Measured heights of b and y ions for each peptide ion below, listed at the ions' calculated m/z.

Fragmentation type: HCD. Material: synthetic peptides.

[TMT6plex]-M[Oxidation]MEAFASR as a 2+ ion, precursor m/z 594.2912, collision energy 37
175.119 : 100 = y1
262.151 : 7 = y2
333.188 : 3 = y3
377.206 : 6 = b1
480.257 : 7 = y4
508.246 : 4 = b2
551.294 : 43 = y5
637.289 : 13 = b3
680.336 : 18 = y6
708.326 : 23 = b4
811.377 : 28 = y7
855.394 : 22 = b5
926.431 : 7 = b6
1013.463 : 6 = b7

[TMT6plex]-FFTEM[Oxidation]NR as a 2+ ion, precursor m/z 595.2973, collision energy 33
175.119 : 57 = y1
289.162 : 20 = y2
377.239 : 61 = b1
436.197 : 24 = y3
524.307 : 41 = b2
625.355 : 43 = b3
666.288 : 11 = y5
754.397 : 100 = b4
813.356 : 22 = y6
901.433 : 16 = b5
1015.476 : 8 = b6

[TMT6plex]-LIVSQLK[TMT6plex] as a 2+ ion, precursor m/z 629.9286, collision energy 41
343.254 : 100 = b1
376.276 : 45 = y1
456.338 : 71 = b2
489.360 : 29 = y2
555.407 : 33 = b3
617.418 : 13 = y3
642.439 : 19 = b4
704.450 : 41 = y4
770.497 : 18 = b5
803.519 : 27 = y5
883.581 : 7 = b6
916.603 : 17 = y6

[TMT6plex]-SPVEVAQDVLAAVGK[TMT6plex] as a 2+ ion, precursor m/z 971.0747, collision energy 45
317.202 : 72 = b1
376.276 : 20 = y1
414.255 : 5 = b2
433.297 : 49 = y2
513.323 : 30 = b3
532.366 : 21 = y3
603.403 : 18 = y4
642.366 : 100 = b4
674.440 : 17 = y5
741.434 : 30 = b5
787.524 : 8 = y6
812.472 : 17 = b6
886.592 : 4 = y7
940.530 : 5 = b7
1001.619 : 2 = y8
1055.557 : 30 = b8
1154.625 : 5 = b9
1267.710 : 3 = b10
1338.747 : 1 = b11

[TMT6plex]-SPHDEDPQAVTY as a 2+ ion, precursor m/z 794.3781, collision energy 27
182.081 : 1 = y1
283.129 : 7 = y2
317.202 : 2 = b1
455.709 : 14 = b6^2
504.235 : 5 = b7^2
551.314 : 2 = b3
568.265 : 60 = b8^2
603.783 : 100 = b9^2
653.317 : 23 = b10^2
666.341 : 5 = b4
678.346 : 3 = y6
703.841 : 8 = b11^2
795.383 : 10 = b5
910.410 : 29 = b6
1007.463 : 1 = b7
1135.522 : 3 = b8
1206.559 : 4 = b9
1305.627 : 3 = b10

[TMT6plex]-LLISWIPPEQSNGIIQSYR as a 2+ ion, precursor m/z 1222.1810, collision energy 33
175.119 : 7 = y1
343.254 : 33 = b1
425.214 : 4 = y3
456.338 : 44 = b2
553.273 : 4 = y4
569.422 : 45 = b3
656.454 : 46 = b4
666.357 : 3 = y5
744.876 : 17 = y13^2
836.462 : 3 = y7
842.534 : 61 = b5
955.618 : 100 = b6
1037.537 : 3 = y9
1165.596 : 6 = y10
1391.691 : 6 = y12
1488.744 : 86 = y13
1601.828 : 7 = y14
1787.907 : 2 = y15
1874.940 : 4 = y16
1988.024 : 2 = y17

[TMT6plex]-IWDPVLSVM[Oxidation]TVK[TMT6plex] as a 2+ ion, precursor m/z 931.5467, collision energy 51
343.254 : 99 = b1
376.276 : 47 = y1
475.344 : 51 = y2
529.334 : 24 = b2
576.392 : 12 = y3
644.361 : 100 = b3
741.413 : 12 = b4
840.482 : 9 = b5
953.566 : 3 = b6
1040.598 : 1 = b7

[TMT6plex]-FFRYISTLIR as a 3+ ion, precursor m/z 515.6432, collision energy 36
175.119 : 100 = y1
288.203 : 10 = y2
340.708 : 39 = b3^2
377.239 : 16 = b1
401.287 : 12 = y3
502.335 : 23 = y4
524.307 : 15 = b2
572.821 : 52 = b7^2
584.846 : 7 = y9^2
589.367 : 76 = y5
629.363 : 67 = b8^2
685.905 : 19 = b9^2
702.451 : 26 = y6
865.514 : 29 = y7
1144.635 : 9 = b7

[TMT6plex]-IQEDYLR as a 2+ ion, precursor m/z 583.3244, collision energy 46
175.119 : 100 = y1
288.203 : 7 = y2
343.254 : 27 = b1
451.266 : 40 = y3
471.313 : 19 = b2
566.293 : 7 = y4
600.355 : 13 = b3
695.336 : 3 = y5
715.382 : 66 = b4
823.394 : 4 = y6
878.446 : 4 = b5

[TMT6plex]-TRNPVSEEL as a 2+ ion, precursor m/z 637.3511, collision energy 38
132.102 : 24 = y1
261.145 : 9 = y2
331.218 : 6 = b1
349.711 : 19 = b4^2
390.187 : 2 = y3
399.245 : 39 = b5^2
442.761 : 31 = b6^2
477.219 : 3 = y4
487.319 : 13 = b2
507.283 : 79 = b7^2
571.804 : 100 = b8^2
601.362 : 17 = b3
673.340 : 9 = y6
698.415 : 3 = b4
787.383 : 1 = y7
797.483 : 11 = b5
884.515 : 6 = b6
943.484 : 4 = y8
1013.558 : 12 = b7
1142.600 : 5 = b8

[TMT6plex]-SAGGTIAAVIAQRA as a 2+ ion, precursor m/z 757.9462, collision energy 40
246.156 : 13 = y2
317.202 : 79 = b1
374.215 : 16 = y3
388.239 : 32 = b2
445.252 : 31 = y4
502.282 : 21 = b4
535.819 : 11 = y11^2
558.336 : 16 = y5
603.330 : 74 = b5
657.404 : 16 = y6
716.414 : 45 = b6
728.441 : 22 = y7
787.451 : 65 = b7
799.478 : 21 = y8
858.488 : 100 = b8
912.562 : 16 = y9
957.557 : 39 = b9
1013.610 : 8 = y10
1070.641 : 22 = b10
1127.653 : 29 = y12
1198.690 : 22 = y13